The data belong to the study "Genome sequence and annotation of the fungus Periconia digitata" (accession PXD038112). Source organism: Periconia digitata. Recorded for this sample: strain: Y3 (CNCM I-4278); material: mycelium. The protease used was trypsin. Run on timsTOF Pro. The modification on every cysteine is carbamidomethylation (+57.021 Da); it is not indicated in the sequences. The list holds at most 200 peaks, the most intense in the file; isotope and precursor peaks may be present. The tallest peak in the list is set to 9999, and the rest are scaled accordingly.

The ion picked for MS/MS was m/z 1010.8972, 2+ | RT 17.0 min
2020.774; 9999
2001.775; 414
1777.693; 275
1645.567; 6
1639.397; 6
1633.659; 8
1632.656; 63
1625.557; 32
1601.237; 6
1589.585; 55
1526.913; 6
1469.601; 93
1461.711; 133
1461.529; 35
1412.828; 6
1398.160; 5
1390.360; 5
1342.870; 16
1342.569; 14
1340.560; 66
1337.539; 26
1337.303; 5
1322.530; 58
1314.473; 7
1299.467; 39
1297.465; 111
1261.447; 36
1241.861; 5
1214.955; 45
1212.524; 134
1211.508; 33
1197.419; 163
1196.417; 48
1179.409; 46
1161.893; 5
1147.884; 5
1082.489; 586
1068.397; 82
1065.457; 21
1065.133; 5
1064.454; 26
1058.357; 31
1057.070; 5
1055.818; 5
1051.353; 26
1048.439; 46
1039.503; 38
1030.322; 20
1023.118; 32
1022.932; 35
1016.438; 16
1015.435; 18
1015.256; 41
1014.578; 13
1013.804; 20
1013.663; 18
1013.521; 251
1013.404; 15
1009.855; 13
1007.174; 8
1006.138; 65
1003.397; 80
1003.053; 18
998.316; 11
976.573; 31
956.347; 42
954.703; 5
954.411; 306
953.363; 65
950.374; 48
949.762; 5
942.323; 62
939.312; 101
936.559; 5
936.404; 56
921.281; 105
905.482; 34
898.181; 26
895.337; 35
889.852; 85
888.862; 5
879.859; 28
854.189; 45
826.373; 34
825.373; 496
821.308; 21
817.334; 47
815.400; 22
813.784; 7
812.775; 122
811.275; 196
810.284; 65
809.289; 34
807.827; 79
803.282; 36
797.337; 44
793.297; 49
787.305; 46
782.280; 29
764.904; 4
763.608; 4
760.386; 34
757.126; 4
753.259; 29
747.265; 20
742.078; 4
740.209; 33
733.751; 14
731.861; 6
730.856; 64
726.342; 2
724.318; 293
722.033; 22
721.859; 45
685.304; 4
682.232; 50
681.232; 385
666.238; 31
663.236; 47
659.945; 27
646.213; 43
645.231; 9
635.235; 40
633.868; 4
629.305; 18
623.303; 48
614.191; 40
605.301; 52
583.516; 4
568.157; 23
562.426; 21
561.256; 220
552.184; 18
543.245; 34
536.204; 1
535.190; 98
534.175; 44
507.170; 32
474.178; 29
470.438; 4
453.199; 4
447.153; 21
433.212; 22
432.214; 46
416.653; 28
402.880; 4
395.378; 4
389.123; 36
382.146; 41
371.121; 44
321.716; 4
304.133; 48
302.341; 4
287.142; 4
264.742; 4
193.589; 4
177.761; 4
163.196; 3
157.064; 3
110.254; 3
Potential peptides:
- DEGSYEEEQETYEQER	highly likely, 90%
Formula: C82H117N21O39
Matched intensity: 75%
Bonds covered: 12 of 15
Observed mass: 2019.780 Da
Order taken from the database: G3-S4, Q14-R16
Peak identities:
371.121: b4-H2O
389.123: b4
432.214: y3
534.175: b5-H2O
543.245: y4-H2O
552.184: b5
561.256: y4
681.232: b6
682.232: b6 isotope
724.318: y5
782.280: a7
807.827: y12-H2O++
810.284: b7
825.373: y6
826.373: y6 isotope
879.859: y14-H2O++
888.862: y14++
936.404: y7-H2O
939.312: b8
953.363: y15++
954.411: y7
1064.454: y8-H2O
1065.457: y8-H2O isotope
1082.489: y8
1179.409: b10-NH3
1196.417: b10
1211.508: y9
1297.465: b11
1322.530: y10-H2O
1340.560: y10
1469.601: y11
1589.585: b13
1632.656: y12
1633.659: y12 isotope
2020.774: p